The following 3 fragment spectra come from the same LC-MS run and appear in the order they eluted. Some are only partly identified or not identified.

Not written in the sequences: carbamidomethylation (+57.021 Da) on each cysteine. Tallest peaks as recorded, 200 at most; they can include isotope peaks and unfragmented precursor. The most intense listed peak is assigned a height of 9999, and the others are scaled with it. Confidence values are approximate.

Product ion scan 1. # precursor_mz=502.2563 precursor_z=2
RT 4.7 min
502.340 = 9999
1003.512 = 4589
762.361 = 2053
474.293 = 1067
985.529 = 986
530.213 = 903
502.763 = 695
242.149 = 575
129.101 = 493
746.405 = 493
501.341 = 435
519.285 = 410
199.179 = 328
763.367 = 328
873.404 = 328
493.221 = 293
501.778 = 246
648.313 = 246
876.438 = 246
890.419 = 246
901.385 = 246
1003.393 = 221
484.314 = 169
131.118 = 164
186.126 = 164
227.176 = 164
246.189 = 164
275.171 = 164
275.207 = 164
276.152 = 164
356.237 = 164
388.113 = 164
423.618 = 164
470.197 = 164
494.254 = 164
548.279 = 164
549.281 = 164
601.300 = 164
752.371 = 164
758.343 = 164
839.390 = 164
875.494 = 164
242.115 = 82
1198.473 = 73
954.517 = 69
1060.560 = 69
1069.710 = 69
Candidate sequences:
1. IQNEASDVK 99%
Modifications: none
Calculated mass: 1002.4982 Da
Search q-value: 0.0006
Observed mass: 1002.498 Da
Order taken from the database: A5-D7, V8-K9
Assignments: [(762.361, "y7+"), (242.149, "b2+"), (129.101, "y1-H2O+"), (519.285, "y5+"), (763.367, "y7+ isotope"), (873.404, "y8-NH3+"), (648.313, "y6+"), (890.419, "y8+"), (758.343, "b7+"), (839.390, "b8-H2O+")]

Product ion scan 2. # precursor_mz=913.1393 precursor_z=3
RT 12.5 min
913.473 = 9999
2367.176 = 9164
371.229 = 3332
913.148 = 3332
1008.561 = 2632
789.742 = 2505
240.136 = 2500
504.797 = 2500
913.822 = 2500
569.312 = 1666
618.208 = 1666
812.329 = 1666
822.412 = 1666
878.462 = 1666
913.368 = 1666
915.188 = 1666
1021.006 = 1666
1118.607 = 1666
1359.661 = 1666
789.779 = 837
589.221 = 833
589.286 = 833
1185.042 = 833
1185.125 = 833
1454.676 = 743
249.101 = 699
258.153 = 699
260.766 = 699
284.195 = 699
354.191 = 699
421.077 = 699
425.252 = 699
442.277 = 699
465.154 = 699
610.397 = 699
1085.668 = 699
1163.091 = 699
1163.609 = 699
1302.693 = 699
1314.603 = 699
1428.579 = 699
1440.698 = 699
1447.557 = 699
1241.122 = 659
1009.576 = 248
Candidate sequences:
1. EKLPTQSSNAYQAPVDAPNQRPVAR 60%
2. anything else 40%
Observed mass: 2736.396 Da
Assignments: [(2367.176, "y22+"), (371.229, "b3+"), (1008.561, "y9+"), (240.136, "b2-H2O+"), (504.797, "y9++"), (1021.006, "y19++"), (425.252, "y4-NH3+"), (442.277, "y4+"), (1302.693, "y12-NH3+")]

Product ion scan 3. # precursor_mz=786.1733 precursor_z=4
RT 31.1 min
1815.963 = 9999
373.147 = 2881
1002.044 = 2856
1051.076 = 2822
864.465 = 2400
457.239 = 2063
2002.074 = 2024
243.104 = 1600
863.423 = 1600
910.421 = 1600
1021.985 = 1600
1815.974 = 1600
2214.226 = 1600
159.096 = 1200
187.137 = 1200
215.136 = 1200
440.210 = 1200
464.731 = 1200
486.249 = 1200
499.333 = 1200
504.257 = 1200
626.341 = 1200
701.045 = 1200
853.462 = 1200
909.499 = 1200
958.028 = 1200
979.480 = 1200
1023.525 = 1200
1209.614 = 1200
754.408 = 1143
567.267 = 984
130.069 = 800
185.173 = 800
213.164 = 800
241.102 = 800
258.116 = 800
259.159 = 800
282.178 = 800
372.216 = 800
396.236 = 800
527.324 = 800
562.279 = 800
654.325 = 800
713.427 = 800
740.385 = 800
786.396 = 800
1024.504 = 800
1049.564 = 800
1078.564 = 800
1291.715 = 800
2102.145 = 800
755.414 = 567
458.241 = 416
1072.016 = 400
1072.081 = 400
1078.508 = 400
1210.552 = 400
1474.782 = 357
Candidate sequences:
1. WADLVQNTLVSVPDANKLVVDHNVELPR 90%
Modifications: none
Calculated mass: 3140.6618 Da
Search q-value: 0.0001
Observed mass: 3140.664 Da
Order taken from the database: W1-D3, L4-T8, P13-V19, H22-R28
Assignments: [(373.147, "b3+"), (1051.076, "y19++"), (864.465, "y7+"), (457.239, "QNTL internal"), (2002.074, "y18+"), (1815.974, "y16+"), (2214.226, "y20+"), (701.045, "y19+++"), (958.028, "y17++"), (979.480, "y8+"), (1023.525, "b9-H2O+"), (1209.614, "b11-H2O+"), (1024.504, "b9-NH3+"), (1078.564, "y9+"), (458.241, "QNTL internal isotope")]

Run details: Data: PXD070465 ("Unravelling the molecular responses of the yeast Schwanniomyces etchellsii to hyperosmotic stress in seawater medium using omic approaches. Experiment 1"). Experimental condition: organism: Schwanniomyces etchellsii; strain: CECT 11406; material: yeast cells. Protease: trypsin. The measurements were made on TripleTOF 6600+.